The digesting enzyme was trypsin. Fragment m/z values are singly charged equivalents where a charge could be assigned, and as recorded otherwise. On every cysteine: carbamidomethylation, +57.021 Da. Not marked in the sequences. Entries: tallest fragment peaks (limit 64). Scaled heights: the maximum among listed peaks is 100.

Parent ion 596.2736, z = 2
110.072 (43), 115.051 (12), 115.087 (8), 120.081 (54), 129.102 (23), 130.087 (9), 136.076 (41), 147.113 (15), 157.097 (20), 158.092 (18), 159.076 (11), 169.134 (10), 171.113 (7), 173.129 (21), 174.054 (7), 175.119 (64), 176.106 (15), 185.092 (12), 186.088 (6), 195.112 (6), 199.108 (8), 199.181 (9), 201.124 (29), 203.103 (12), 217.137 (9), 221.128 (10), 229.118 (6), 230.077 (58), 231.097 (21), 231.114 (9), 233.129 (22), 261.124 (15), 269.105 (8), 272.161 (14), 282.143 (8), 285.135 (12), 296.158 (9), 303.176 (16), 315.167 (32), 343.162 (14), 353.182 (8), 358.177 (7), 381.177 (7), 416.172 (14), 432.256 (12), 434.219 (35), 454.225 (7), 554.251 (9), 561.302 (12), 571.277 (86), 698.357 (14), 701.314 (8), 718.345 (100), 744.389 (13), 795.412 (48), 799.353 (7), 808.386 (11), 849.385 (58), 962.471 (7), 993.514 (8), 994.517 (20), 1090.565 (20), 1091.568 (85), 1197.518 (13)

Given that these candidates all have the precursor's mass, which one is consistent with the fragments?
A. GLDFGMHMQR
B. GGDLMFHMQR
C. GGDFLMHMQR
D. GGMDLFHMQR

B, i.e. GGDLMFHMQR. How many b and y ions match? 5 for A, 10 for B, 7 for C and 6 for D.

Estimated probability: 0.99
Peak annotations: 718.345: y5+, 571.277: y4+, 175.119: y1+, 849.385: y6+, 230.077: b3+, 120.081: Imm-F, 110.072: Imm-H, 434.219: y3+, 315.167: a4+, 201.124: int(DL-CO), 158.092: y1-NH3+, 303.176: y2+, 343.162: b4+, 115.051: b2+, 285.135: int(FH), 554.251: y4-NH3+, 269.105: int(HM), 701.314: y5-NH3+, 962.471: y7+, 229.118: int(DL)